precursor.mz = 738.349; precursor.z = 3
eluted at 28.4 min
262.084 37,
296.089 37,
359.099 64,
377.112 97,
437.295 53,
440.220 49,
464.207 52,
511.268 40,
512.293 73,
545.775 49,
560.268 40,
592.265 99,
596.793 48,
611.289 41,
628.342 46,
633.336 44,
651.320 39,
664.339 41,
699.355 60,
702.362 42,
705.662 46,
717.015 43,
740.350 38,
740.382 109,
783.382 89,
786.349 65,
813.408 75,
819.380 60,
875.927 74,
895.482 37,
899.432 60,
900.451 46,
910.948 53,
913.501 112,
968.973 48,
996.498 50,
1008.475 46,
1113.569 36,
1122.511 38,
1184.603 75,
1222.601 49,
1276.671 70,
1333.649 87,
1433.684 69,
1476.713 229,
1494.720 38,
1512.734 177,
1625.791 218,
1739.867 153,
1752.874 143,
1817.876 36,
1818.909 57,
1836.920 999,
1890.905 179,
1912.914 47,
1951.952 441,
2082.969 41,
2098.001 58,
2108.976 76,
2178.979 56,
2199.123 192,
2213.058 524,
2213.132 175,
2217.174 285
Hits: {"NM[Oxidation]DPLNDNVATLLH[Carbamidomethyl]QSSDR": 0.90}
Elemental formula: C89H145N29O35S | Theoretical neutral mass: 2212.0179 Da | Share of listed intensity explained: 40% | Taxon: Mus musculus | Measured neutral mass: 2212.025 Da | Order not shown by the fragments: N1-M2, L5-N6, N8-V9, T11-L12, S16-R19
Peak annotations: y4 464.207, y5 592.265, y6 786.349, y7 899.432, y9 1113.569, y10 1184.603, y12^2 699.355, y13 1512.734, y15 1739.867, y16 1836.920, y17 1951.952, y17^3 651.320, b2 262.084, b3 377.112, y11-H2O^2 633.336, y13-H2O 1494.720, y16-H2O 1818.909, b3-H2O 359.099, prec-CH4SO^3 717.015

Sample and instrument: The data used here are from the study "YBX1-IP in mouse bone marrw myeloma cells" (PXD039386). This sample is of Mus musculus origin. The sample: material: bone marrow myeloma cells; treatment: immunoprecipitation with anti-YBX1 antibody; extract: YBX1 immunoprecipitate, in-gel trypsin digest. The peptides result from digestion with trypsin. The mass spectrometer used was Q Exactive HF, with CID as the fragmentation method.